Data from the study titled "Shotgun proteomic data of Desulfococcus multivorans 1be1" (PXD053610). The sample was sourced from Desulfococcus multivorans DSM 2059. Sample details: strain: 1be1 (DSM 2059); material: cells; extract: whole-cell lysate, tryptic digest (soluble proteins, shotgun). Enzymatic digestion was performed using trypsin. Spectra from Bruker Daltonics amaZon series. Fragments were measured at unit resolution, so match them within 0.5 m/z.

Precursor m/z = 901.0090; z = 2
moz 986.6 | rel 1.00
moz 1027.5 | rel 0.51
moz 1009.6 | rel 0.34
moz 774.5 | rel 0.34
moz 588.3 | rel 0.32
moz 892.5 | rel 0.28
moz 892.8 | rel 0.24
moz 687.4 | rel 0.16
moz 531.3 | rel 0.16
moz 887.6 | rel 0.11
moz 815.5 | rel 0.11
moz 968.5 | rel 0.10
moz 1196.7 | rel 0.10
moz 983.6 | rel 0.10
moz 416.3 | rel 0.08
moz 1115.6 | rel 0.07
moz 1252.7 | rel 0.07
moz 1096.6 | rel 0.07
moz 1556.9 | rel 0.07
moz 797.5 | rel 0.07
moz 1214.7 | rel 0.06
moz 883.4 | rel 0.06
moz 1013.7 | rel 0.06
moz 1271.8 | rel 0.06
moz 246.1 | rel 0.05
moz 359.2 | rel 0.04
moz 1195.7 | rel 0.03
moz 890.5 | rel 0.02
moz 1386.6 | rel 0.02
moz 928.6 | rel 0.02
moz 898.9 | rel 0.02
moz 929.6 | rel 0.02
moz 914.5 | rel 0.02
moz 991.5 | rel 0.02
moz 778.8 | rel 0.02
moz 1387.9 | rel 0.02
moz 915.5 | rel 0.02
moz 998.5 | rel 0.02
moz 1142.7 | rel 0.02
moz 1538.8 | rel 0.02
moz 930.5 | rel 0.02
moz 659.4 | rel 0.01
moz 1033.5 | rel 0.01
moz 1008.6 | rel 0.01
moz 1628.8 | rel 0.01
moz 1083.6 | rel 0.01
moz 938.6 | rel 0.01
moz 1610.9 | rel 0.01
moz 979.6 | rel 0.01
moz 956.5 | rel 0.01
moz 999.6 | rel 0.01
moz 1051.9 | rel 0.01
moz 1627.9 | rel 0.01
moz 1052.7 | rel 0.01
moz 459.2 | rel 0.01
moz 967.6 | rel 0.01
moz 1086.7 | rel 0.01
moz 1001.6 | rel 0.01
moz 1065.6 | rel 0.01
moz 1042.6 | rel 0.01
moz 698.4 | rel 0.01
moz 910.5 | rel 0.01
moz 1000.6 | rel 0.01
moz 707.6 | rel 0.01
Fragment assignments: {"246.1": "y2", "359.2": "y3", "416.3": "y4", "531.3": "y5", "588.3": "y6", "687.4": "y7", "774.5": "y8", "887.6": "y9", "986.6": "y10", "815.5": "b8", "1027.5": "b10", "968.5": "y10-H2O", "797.5": "b8-H2O", "1009.6": "b10-H2O", "1096.6": "b11-H2O", "1195.7": "b12-H2O", "1196.7": "b12-NH3", "1252.7": "b13-H2O", "892.8": "precursor-NH3^2"}
Peptide call: VELSETGVVLSVGDGIAR
How sure: very strong, 99%
Mods: none | Calculated monoisotopic mass: 1799.9629 Da | Mass error: +22.5 ppm | Bonds covered: 9 of 17 | Order taken from the database: V1-V8, A17-R18